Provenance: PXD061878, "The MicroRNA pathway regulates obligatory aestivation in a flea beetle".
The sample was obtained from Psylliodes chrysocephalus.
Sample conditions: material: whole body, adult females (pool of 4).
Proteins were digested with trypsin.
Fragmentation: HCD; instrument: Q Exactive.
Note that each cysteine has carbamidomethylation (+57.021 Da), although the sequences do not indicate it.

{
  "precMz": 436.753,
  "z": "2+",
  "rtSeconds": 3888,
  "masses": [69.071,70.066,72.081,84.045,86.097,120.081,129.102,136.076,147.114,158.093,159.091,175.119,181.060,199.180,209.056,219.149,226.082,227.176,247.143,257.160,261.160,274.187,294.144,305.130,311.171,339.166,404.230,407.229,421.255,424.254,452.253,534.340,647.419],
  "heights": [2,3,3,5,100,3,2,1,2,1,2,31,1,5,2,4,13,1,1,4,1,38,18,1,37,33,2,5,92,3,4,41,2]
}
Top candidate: [Gln->pyro-Glu]-QNILFVR (prob. 0.98)
Intensity explained: 92%
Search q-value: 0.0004
Explained peaks:
- y1, 175.119
- y2, 274.187
- y3, 421.255
- y4, 534.340
- y5, 647.419
- b2, 226.082
- b3, 339.166
- b4, 452.253
- y1-NH3, 158.093
- y2-NH3, 257.160
- y3-NH3, 404.230
- b2-NH3, 209.056
- a1, 84.045
- a3, 311.171
- a4, 424.254
- int(IL-CO), 199.180
- int(FV-CO), 219.149
- int(IL), 227.176
- int(FV), 247.143
- int(LF), 261.160
- imm V, 72.081
- imm L/I, 86.097
- imm F, 120.081